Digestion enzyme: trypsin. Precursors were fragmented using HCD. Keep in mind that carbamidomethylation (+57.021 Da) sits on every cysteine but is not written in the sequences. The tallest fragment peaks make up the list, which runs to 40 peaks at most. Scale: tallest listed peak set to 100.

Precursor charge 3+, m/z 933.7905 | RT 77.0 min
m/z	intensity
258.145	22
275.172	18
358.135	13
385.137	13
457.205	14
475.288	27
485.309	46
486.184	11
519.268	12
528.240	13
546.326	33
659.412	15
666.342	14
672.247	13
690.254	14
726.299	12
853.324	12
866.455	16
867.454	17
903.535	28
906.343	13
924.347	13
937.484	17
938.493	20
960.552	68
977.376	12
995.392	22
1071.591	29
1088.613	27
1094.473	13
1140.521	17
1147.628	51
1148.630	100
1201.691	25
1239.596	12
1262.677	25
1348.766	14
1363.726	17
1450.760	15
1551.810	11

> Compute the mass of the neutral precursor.
2798.350 Da, which is the difference m/z − 1.00728 multiplied by 3.

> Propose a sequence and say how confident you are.
N[+0.9840]GTETDAYAAVGDNAFLQGPFIATVQK
Probability: 98%

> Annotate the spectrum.
275.172 = y2 | 475.288 = y4 | 546.326 = y5 | 659.412 = y6 | 903.535 = y8 | 960.552 = y9 | 1088.613 = y10 | 1201.691 = y11 | 1348.766 = y12 | 938.493 = y18++ | 690.254 = b7 | 853.324 = b8 | 924.347 = b9 | 995.392 = b10 | 1094.473 = b11 | 258.145 = y2-NH3 | 1071.591 = y10-NH3 | 385.137 = b4-H2O | 486.184 = b5-H2O | 672.247 = b7-H2O | 906.343 = b9-H2O | 977.376 = b10-H2O | 358.135 = int(GDNA)

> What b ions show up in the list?
b7, b8, b9, b10 and b11.